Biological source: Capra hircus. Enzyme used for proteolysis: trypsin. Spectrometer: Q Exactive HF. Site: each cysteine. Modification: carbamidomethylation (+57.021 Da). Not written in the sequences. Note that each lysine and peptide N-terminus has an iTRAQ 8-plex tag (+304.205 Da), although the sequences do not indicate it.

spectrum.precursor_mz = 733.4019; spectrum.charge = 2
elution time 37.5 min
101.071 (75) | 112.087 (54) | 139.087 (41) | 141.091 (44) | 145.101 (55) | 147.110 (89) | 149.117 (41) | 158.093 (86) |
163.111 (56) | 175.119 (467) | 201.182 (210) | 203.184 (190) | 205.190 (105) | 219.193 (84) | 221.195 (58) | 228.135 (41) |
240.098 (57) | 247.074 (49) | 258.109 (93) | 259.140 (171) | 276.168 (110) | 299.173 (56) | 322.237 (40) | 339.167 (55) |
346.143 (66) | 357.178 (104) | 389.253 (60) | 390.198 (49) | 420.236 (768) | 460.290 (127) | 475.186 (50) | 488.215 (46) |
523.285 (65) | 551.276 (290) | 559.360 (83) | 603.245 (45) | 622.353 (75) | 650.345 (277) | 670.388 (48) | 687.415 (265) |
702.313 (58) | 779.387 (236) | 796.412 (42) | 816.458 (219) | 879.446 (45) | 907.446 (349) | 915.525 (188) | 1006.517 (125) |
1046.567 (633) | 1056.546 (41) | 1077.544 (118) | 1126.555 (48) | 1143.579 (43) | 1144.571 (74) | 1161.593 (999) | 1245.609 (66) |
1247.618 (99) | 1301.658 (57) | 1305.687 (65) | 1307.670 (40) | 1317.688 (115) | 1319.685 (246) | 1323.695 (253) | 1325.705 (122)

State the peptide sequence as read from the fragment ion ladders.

Precursor (2+) at m/z 733.4019: neutral mass 1464.789 Da.

y series (read from the C-terminus; start 19.018, water plus a proton):
y1 175.119: +156.101 = R
y2 276.168: +101.049 = T
y3 389.253: +113.085 = L/I
y4 460.290: +71.037 = A
y5 559.360: +99.070 = V
y6 687.415: +128.055 = Q
y7 816.458: +129.043 = E
y8 915.525: +99.067 = V
y9 1046.567: +131.042 = M
Mass difference, last y ion to MH+: 419.23 = D with the terminal +304.21

b series, read from the N-terminus, beginning at a proton (1.007):
b1 420.236: +419.229 = D with the terminal +304.21
b2 551.276: +131.040 = M
b3 650.345: +99.069 = V
b4 779.387: +129.042 = E
b5 907.446: +128.059 = Q
b6 1006.517: +99.071 = V
b7 1077.544: +71.027 = A
The last b ion falls 370.24 short of MH+ minus water, which corresponds to a gap, left open

Record: peptide DMVEQVAITR, matched; mass 1464.791 Da, calculated. The masses do not tell L from I, so that choice is not read from the ladders.

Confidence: firm
Peak annotations:
101.071,imm. Q
112.087,imm. R-NH3
158.093,y1-NH3
175.119,y1
228.135,QV internal
240.098,EQ-H2O internal
258.109,EQ internal
259.140,y2-NH3
276.168,y2
299.173,QVA internal
339.167,VEQ-H2O internal
357.178,VEQ internal
389.253,y3
420.236,b1
460.290,y4
488.215,MVEQ internal
523.285,a2
551.276,b2
559.360,y5
622.353,a3
650.345,b3
670.388,y6-NH3
687.415,y6
779.387,b4
816.458,y7
907.446,b5
915.525,y8
1006.517,b6
1046.567,y9
1077.544,b7